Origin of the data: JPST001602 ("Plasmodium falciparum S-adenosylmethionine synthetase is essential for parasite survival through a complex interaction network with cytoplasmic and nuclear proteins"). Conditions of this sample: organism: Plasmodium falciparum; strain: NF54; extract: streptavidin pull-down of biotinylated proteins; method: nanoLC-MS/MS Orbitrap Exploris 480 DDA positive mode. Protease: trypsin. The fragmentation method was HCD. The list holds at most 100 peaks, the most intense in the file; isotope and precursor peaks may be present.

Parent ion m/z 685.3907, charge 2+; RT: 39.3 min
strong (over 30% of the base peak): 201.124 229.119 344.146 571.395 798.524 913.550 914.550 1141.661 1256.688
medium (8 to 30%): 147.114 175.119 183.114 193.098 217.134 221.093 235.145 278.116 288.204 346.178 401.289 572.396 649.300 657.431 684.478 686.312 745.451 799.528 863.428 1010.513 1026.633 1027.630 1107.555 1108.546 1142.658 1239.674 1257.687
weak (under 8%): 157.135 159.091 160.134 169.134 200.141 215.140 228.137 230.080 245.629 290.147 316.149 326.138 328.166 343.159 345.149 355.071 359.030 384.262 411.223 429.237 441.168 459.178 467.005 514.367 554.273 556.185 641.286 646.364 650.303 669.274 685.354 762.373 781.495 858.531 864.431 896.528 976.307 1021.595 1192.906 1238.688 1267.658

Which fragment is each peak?
175.119: y1
200.141: int(NL-CO)
201.124: a2
228.137: int(NL)
229.119: b2
230.080: int(DN)
288.204: y2
316.149: a3
326.138: b3-H2O
343.159: int(IDN)
344.146: b3
345.149: b3+i
384.262: y3-NH3
401.289: y3
514.367: y4
571.395: y5
572.396: y5+i
669.274: b6-NH3
781.495: y7-NH3
798.524: y7
799.528: y7+i
896.528: y8-NH3
913.550: y8
914.550: y8+i
1026.633: y9
1027.630: y9+i
1141.661: y10
1142.658: y10+i
1238.688: y11-H2O
1239.674: y11-NH3
1256.688: y11
1257.687: y11+i

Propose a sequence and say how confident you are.
IDDIDNLGILLR, probability 0.99

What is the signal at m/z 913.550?
The peak at m/z 913.550 is y8: the last 8 residues (DNLGILLR), charge 1+.